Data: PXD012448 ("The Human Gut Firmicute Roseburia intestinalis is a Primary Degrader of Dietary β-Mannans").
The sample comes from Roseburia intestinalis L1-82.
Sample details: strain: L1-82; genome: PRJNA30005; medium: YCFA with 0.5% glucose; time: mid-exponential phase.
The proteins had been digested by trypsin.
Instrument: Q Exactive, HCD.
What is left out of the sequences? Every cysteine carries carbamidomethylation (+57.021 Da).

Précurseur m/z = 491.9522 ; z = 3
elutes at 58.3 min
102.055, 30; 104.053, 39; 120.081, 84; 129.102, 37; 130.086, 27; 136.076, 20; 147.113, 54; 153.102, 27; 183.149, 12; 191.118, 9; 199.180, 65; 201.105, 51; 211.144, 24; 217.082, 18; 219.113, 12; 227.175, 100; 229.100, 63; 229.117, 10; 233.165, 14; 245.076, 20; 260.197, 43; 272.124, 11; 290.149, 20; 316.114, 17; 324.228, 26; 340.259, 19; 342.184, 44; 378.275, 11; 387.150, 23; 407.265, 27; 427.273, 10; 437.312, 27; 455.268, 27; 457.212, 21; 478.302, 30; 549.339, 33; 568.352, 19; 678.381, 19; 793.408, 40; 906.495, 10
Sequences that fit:
1. ILIPMIN[Deamidated]EAAFIK, 99%
Chemical formula: C70H116N14O18S | Precursor mass error: +2.4 ppm | Matched intensity: 93% | Cleavages seen: 11 of 12 | Observed mass: 1472.835 Da | Stretches of unproven order: none
Peak labels: E immonium at 102.055, M immonium at 104.053, F immonium at 120.081, y1-H2O at 129.102, y1-NH3 at 130.086, y1 at 147.113, int IP-CO at 183.149, int AF-CO at 191.118, a2 at 199.180, int PM-CO at 201.105, int IP at 211.144, int N[Deamidated]E-CO at 217.082, int AF at 219.113, b2 at 227.175, int PM at 229.100, int IN[Deamidated] at 229.117, int N[Deamidated]E at 245.076, y2 at 260.197, int EAA at 272.124, int AAF at 290.149, int N[Deamidated]EA at 316.114, int LIP at 324.228, b3 at 340.259, int IPM at 342.184, int N[Deamidated]EAA at 387.150, y3 at 407.265, b4 at 437.312, int LIPM at 455.268, int PMIN[Deamidated] at 457.212, y4 at 478.302, y5 at 549.339, b5 at 568.352, y6 at 678.381, y7 at 793.408, y8 at 906.495